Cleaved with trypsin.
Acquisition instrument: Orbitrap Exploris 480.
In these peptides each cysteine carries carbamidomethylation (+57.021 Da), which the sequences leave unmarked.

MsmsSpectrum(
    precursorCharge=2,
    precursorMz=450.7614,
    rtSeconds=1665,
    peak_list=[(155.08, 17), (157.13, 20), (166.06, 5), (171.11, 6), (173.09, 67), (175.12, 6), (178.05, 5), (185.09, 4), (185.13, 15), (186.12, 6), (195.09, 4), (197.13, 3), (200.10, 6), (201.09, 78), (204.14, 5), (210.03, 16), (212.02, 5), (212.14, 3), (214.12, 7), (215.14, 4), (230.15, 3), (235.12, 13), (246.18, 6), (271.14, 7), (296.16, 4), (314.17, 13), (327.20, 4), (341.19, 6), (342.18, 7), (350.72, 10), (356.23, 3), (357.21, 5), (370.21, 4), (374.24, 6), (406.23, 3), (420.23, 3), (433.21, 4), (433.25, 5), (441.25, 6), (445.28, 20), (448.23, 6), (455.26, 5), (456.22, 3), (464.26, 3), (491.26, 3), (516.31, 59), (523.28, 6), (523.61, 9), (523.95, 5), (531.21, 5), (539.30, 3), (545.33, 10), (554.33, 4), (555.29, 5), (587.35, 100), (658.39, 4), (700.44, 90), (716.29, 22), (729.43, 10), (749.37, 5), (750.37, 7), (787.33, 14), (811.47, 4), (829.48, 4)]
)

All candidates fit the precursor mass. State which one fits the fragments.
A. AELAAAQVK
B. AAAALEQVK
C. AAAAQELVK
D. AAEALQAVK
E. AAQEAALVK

Answer A: AELAAAQVK.

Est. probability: 0.99
Ions assigned: 157.13 (internal-LA-CO) | 173.09 (a2+) | 185.13 (internal-LA) | 200.10 (internal-AQ) | 201.09 (b2+) | 214.12 (internal-AAA) | 246.18 (y2+) | 271.14 (internal-AAQ) | 296.16 (b3-H2O+) | 314.17 (b3+) | 327.20 (internal-LAAA) | 342.18 (internal-AAAQ) | 350.72 (y7++) | 356.23 (y3-H2O+) | 357.21 (y3-NH3+) | 370.21 (internal-AAQV) | 374.24 (y3+) | 445.28 (y4+) | 516.31 (y5+) | 587.35 (y6+) | 700.44 (y7+) | 811.47 (y8-H2O+) | 829.48 (y8+)
Likely interfering peptide: AVAAQLAGAK (2+), giving 171.11 (b2+) | 441.25 (b5+) | 554.33 (b6+) | 658.39 (y7+) | 729.43 (y8+)